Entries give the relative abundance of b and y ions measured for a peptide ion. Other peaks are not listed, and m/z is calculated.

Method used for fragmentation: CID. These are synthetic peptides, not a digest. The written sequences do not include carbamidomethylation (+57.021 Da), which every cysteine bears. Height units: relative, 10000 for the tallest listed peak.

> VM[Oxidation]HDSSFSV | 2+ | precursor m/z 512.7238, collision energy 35
205.118; 5200 = y2
247.111; 200 = b2
352.187; 900 = y3
384.170; 400 = b3
410.668; 1200 = b7 2+
439.219; 500 = y4
454.184; 10000 = b8 2+
463.190; 1100 = y8 2+
499.197; 600 = b4
526.251; 200 = y5
586.229; 1000 = b5
641.278; 200 = y6
673.261; 1600 = b6
778.337; 400 = y7
820.329; 9502 = b7
907.361; 2400 = b8
925.372; 300 = y8

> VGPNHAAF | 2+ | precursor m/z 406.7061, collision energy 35
157.097; 800 = b2
166.086; 4600 = y1
237.123; 900 = y2
280.135; 100 = y5 2+
288.648; 200 = b6 2+
308.160; 200 = y3
324.167; 2200 = b7 2+
328.661; 10000 = y6 2+
357.172; 1801 = y7 2+
368.193; 200 = b4
445.219; 300 = y4
505.252; 600 = b5
559.262; 200 = y5
576.289; 1000 = b6
647.326; 6401 = b7
656.315; 2300 = y6
713.337; 2100 = y7

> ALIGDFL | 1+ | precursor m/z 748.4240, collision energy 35
279.170; 300 = y2
298.213; 500 = b3
355.234; 400 = b4
451.219; 700 = y4
470.261; 2300 = b5
564.303; 5400 = y5
617.329; 10000 = b6

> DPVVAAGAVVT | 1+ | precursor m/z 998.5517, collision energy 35
482.261; 100 = b5
553.298; 400 = b6
588.335; 100 = y7
610.320; 300 = b7
681.357; 2700 = b8
780.425; 9199 = b9
879.493; 10000 = b10

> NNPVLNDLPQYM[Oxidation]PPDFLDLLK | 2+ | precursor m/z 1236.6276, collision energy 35
425.214; 200 = b4
488.308; 200 = y4
538.298; 200 = b5
601.392; 100 = y5
652.341; 300 = b6
748.460; 600 = y6
767.368; 400 = b7
796.905; 100 = y13 2+
853.447; 200 = y14 2+
863.487; 2500 = y7
880.452; 1100 = b8
960.540; 400 = y8
977.505; 100 = b9
1024.524; 300 = y17 2+
1057.593; 9902 = y9
1105.564; 500 = b10
1122.585; 3101 = y19 2+
1179.606; 200 = y20 2+
1204.628; 2400 = y10
1268.627; 400 = b11
1367.692; 500 = y11
1415.662; 3501 = b12
1495.750; 200 = y12
1512.715; 200 = b13
1592.803; 10000 = y13
1705.887; 1200 = y14
1724.795; 200 = b15
1820.914; 500 = y15
1871.863; 200 = b16
1934.957; 1000 = y16
1984.947; 200 = b17

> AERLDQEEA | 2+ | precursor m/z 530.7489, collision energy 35
201.087; 700 = b2
219.098; 300 = y2
348.140; 300 = y3
357.188; 600 = b3
421.704; 700 = b7 2+
470.272; 300 = b4
476.199; 300 = y4
486.225; 10000 = b8 2+
495.230; 100 = y8 2+
585.299; 700 = b5
591.226; 100 = y5
704.310; 300 = y6
713.358; 1100 = b6
842.400; 2000 = b7
860.411; 200 = y7
971.443; 200 = b8

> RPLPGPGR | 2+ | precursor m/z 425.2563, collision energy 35
175.119; 2000 = y1
193.611; 100 = y4 2+
232.140; 100 = y2
242.137; 600 = y5 2+
254.161; 2900 = b2
261.163; 100 = b5 2+
298.679; 300 = y6 2+
309.690; 400 = b6 2+
329.193; 800 = y3
338.200; 500 = b7 2+
347.206; 700 = y7 2+
367.245; 3501 = b3
386.215; 1200 = y4
464.298; 600 = b4
483.267; 4500 = y5
521.319; 2100 = b5
596.352; 2200 = y6
618.372; 200 = b6
675.394; 2600 = b7
693.404; 10000 = y7

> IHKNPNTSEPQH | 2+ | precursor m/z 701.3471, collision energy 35
251.150; 3401 = b2
379.245; 3701 = b3
381.188; 4600 = y3
446.735; 200 = b8 2+
493.288; 3601 = b4
576.276; 4600 = y10 2+
597.263; 2100 = y5
623.812; 4900 = b11 2+
644.805; 8999 = y11 2+
812.353; 1100 = y7
892.464; 1100 = b8
909.406; 8501 = y8
1021.506; 7202 = b9
1023.449; 10000 = y9
1151.544; 7798 = y10
1246.617; 3701 = b11

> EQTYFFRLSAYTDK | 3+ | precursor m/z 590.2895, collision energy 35
342.664; 303 = y6 2+
363.187; 202 = y3
477.256; 2222 = y8 2+
526.251; 1212 = y4
543.274; 101 = b8 2+
550.790; 4749 = y9 2+
597.288; 1212 = y5
624.325; 10000 = y10 2+
684.320; 1414 = y6
705.856; 4749 = y11 2+
756.380; 3635 = y12 2+
797.404; 606 = y7
811.878; 202 = b13 2+

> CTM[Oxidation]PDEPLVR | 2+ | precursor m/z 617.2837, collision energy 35
262.086; 1500 = b2
274.187; 100 = y2
364.701; 200 = y6 2+
409.121; 2800 = b3
413.227; 200 = y7 2+
484.324; 2300 = y4
486.745; 1500 = y8 2+
537.268; 200 = y9 2+
613.367; 100 = y5
728.394; 200 = y6
750.243; 900 = b6
825.446; 10000 = y7
960.380; 100 = b8
972.482; 1801 = y8
1059.448; 500 = b9

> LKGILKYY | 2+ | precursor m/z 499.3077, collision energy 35
182.081; 300 = y1
242.186; 2300 = b2
299.208; 400 = b3
327.239; 700 = b6 2+
345.145; 1400 = y2
408.771; 1200 = b7 2+
412.292; 1500 = b4
442.766; 3401 = y7 2+
473.239; 1500 = y3
525.376; 700 = b5
586.324; 1700 = y4
653.471; 1500 = b6
699.408; 600 = y5
756.429; 10000 = y6
816.534; 1000 = b7
884.524; 200 = y7

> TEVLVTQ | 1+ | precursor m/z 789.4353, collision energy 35
231.098; 200 = b2
248.124; 500 = y2
330.166; 1700 = b3
347.193; 1000 = y3
443.250; 3601 = b4
460.277; 1000 = y4
542.318; 10000 = b5
559.345; 1300 = y5
643.366; 5601 = b6